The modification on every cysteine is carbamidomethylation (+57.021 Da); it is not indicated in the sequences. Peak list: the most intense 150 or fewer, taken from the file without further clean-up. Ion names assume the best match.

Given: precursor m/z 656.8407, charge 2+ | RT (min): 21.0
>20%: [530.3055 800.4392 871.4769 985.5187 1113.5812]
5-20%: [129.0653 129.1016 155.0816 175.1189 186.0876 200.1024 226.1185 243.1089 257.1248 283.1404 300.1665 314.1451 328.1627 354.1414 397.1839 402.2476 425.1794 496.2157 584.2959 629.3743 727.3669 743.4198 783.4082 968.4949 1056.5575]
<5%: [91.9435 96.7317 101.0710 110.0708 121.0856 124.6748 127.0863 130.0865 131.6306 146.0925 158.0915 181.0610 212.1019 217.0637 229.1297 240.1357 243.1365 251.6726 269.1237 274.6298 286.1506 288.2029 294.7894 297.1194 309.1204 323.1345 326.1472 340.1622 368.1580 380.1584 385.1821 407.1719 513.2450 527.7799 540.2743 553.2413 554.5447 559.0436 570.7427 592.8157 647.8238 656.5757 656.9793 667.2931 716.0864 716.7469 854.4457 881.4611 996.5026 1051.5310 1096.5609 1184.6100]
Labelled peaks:
ion	m/z
y1 +R	175.1189
y2 +L	288.2029
y3 +N	402.2476
y4 +Q	530.3055
y5 +V	629.3743
y6 +N	743.4198
y7 +G	800.4392
y8 +A	871.4769
y9 +N	985.5187
y10 +A	1056.5575
y11 +G	1113.5812
y12 +A	1184.6100
y12²⁺	592.8157
b2 +GA	129.0653
b3 +A	200.1024
b4 +G	257.1248
b5 +A	328.1627
b7 +NA	513.2450
y1-NH3	158.0915
y7-NH3	783.4082
y8-NH3	854.4457
y9-NH3	968.4949
y11-NH3	1096.5609
y12-NH3²⁺	584.2959
b6-NH3	425.1794
b7-NH3	496.2157
b8-NH3	553.2413
a2	101.0710
a4	229.1297
a5	300.1665
int. AN	186.0876
int. QN	243.1089
int. AGAN	314.1451
Shortlist:
#1 GAAGANAGNVQNLR [very high, 99%]
Molecular formula: C52H89N21O19; Monoisotopic mass: 1311.6644 Da; Intensity explained: 76%; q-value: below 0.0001; Neutral mass: 1311.667 Da; Residues whose order the peaks leave open: G1-A2

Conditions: The sample was prepared from Toxoplasma gondii ME49. Conditions of this sample: strain: ME49; extract: in-gel tryptic digest. Protein cleavage by trypsin. Acquisition was done on Orbitrap Eclipse.